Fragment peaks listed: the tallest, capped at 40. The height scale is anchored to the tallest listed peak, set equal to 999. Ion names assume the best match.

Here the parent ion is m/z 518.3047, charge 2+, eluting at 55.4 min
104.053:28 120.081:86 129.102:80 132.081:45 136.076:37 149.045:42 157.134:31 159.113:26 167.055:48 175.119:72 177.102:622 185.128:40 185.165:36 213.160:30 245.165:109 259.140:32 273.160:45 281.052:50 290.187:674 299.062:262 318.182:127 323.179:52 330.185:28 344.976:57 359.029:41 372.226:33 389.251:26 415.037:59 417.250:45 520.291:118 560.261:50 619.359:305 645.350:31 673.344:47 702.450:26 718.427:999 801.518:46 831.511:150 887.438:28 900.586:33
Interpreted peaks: y1+ +R (175.12), y3+ +LT (389.25), y4+ +M (520.29), y5+ +V (619.36), y6+ +V (718.43), y7+ +I (831.51), b2+ +[Carbamidomethyl]-FI (318.18), b3+ +V (417.25), y2-NH3+ (259.14), y3-NH3+ (372.23), a1+ (177.10), a2+ (290.19), int. IV-CO (185.17), int. IV (213.16), int. VVM (330.19), immonium M (104.05), immonium F (120.08)
Proposed peptide: [Carbamidomethyl]-FIVVMLTR (prob. 85%)
Molecular formula: C48H82N12O11S
Calculated mass: 1034.5947 Da
Mass error: +0.2 ppm
Backbone bonds with an ion: 6 of 7
Protein: UV excision repair protein RAD23 (Rad23, Q9XZE0)
Protein positions: 68-75
Measured neutral mass: 1034.595 Da
Residues whose order the peaks leave open: L6-T7

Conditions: In terms of species, the sample is from Drosophila melanogaster. The sample: material: ovary; genotype: transgenic Zucchini-TurboID; treatment: bait: Zucchini-TurboID; extract: streptavidin-enriched biotinylated peptides. Protease for the digest: trypsin. Mass spectrometer Orbitrap Eclipse, fragmentation HCD.